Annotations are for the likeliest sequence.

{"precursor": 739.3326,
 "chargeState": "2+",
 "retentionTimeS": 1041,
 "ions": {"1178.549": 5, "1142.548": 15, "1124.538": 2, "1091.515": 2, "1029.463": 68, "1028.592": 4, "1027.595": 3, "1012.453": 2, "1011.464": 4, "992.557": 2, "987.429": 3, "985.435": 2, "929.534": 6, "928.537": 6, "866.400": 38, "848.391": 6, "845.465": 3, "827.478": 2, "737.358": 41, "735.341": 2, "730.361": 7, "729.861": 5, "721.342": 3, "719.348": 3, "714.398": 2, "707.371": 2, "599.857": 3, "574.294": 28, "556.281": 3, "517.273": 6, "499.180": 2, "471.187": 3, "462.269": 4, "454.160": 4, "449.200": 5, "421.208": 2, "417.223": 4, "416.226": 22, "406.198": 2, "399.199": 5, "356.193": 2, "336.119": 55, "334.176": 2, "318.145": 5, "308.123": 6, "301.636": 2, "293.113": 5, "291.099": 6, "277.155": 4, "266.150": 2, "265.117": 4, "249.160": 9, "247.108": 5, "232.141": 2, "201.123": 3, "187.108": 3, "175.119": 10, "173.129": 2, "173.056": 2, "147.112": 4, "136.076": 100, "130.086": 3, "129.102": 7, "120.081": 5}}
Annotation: 175.12 y1, 232.14 y2, 416.23 y4, 517.27 y5, 574.29 y6, 737.36 y7, 866.40 y8, 1029.46 y9, 1142.55 y10, 173.06 b2, 336.12 b3, 449.20 b4, 399.20 y4-NH3, 556.28 y6-H2O, 719.35 y7-H2O, 848.39 y8-H2O, 1124.54 y10-H2O, 308.12 a3, 421.21 a4, 249.16 int. YI-CO, 265.12 int. YE-CO, 277.16 int. YI, 293.11 int. YE, 334.18 int. GYI, 406.20 int. IYE, 136.08 immonium Y
ID: DGYIYEYGTPSGR 99%
PTMs: none; Formula: C66H92N16O23; Monoisotopic mass: 1476.6521 Da; Mass error: -1.0 ppm; Backbone bonds with an ion: 10 of 12; Neutral mass: 1476.651 Da

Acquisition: The proteins had been digested by trypsin. Tandem mass spectra were obtained on Q Exactive HF by means of HCD fragmentation.